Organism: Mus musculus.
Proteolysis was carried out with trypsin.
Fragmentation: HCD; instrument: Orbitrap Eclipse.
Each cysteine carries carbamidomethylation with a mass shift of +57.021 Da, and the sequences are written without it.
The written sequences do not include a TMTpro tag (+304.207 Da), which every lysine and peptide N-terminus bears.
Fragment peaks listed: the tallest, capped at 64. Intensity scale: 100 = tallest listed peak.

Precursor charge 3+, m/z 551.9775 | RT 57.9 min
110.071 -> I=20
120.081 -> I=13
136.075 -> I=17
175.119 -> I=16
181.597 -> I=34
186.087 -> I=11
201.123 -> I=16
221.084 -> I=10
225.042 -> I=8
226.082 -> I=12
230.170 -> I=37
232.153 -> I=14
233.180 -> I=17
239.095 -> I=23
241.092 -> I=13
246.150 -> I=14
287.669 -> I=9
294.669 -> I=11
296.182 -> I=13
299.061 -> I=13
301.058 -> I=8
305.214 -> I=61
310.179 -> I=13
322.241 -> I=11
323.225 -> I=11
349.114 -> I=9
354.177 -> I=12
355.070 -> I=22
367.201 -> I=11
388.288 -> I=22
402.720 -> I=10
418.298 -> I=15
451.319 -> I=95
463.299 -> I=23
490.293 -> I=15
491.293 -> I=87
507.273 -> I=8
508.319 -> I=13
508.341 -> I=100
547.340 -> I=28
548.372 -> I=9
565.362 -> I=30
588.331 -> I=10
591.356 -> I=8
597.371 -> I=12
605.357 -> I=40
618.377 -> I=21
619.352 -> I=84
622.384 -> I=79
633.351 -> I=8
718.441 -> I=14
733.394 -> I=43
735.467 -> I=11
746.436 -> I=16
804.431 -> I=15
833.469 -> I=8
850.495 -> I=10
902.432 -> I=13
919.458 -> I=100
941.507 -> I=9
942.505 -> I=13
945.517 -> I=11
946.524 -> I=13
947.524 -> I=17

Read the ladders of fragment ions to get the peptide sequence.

With a charge of 3+, the precursor at m/z 551.9775 amounts to 1652.911 Da as a neutral molecule.

From a start of water plus a proton (19.018), the y ions read from the C-terminal end:
y1 451.319: +432.301 = K(+304.21)
y2 508.341: +57.022 = G
y3 622.384: +114.043 = N
y4 735.467: +113.083 = L/I
y5 850.495: +115.028 = D
Step from the final y ion to the whole peptide (MH+): 803.42 = a gap that this step does not resolve

Series: b; read from: N-terminus; start: a proton (1.007):
b1 491.293: +490.286 = W with the terminal +304.21
b2 619.352: +128.059 = Q
b3 733.394: +114.042 = N
b4 804.431: +71.037 = A
b5 919.458: +115.027 = D

Spectrum assigned to WQNADLNGK (calc. 1652.913 Da). These steps cannot tell L from I.

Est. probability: 99%
Peaks accounted for: 186.087 (NA internal), 305.214 (whole tag), 451.319 (y1), 463.299 (a1), 491.293 (b1), 508.341 (y2), 591.356 (a2), 605.357 (y3-NH3), 619.352 (b2), 622.384 (y3), 718.441 (y4-NH3), 733.394 (b3), 735.467 (y4), 804.431 (b4), 833.469 (y5-NH3), 850.495 (y5), 902.432 (b5-NH3), 919.458 (b5)